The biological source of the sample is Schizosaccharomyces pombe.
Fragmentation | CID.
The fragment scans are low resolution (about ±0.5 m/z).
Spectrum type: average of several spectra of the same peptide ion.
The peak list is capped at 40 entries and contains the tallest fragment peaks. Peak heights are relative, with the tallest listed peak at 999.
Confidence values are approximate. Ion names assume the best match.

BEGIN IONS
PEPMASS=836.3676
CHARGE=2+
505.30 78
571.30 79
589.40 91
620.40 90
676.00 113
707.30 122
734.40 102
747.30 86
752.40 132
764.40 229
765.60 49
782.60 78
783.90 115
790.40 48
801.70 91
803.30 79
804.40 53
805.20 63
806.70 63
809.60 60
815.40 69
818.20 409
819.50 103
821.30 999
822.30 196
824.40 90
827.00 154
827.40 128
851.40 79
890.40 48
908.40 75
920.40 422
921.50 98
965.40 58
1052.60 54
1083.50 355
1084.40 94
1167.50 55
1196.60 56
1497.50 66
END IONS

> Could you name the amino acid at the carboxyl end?
Arginine [R].

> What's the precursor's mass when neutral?
With 1.00728 as the proton mass, (m/z − 1.00728) × 2 = 1670.721 Da.

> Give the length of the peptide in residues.
The peptide has 16 residues.

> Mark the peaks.
505.30 y4 | 620.40 y5 +D | 707.30 y6 +S | 764.40 y7 +G | 821.30 y8 +G | 920.40 y9 +V | 1083.50 y10 +Y | 589.40 b6 | 752.40 b7 +Y | 851.40 b8 +V | 908.40 b9 +G | 965.40 b10 +G | 1052.60 b11 +S | 1167.50 b12 +D | 1497.50 b15 +GC[+57.0215]I | 747.30 y7-NH3 | 803.30 y8-H2O | 571.30 b6-H2O | 734.40 b7-H2O | 890.40 b9-H2O | 827.40 precursor-H2O++ | 765.60 y7 M+1 | 822.30 y8 M+1 | 921.50 y9 M+1 | 1084.40 y10 M+1

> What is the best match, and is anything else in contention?
ADSDSLYVGGSDGC[+57.0215]IR, probability 99%

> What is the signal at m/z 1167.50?
m/z 1167.50 is due to b12, that is, the first 12 residues (ADSDSLYVGGSD), charge 1+.

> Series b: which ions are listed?
b6, b7, b8, b9, b10, b11, b12 and b15.

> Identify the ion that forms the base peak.
You are looking at y8 at m/z 821.30, which corresponds to the last 8 residues (GGSDGCIR), charge 1+.

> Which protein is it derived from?
Uncharacterized WD repeat-containing protein C1A6.02 (SPAC1A6.02, O13856), residues 248 to 263.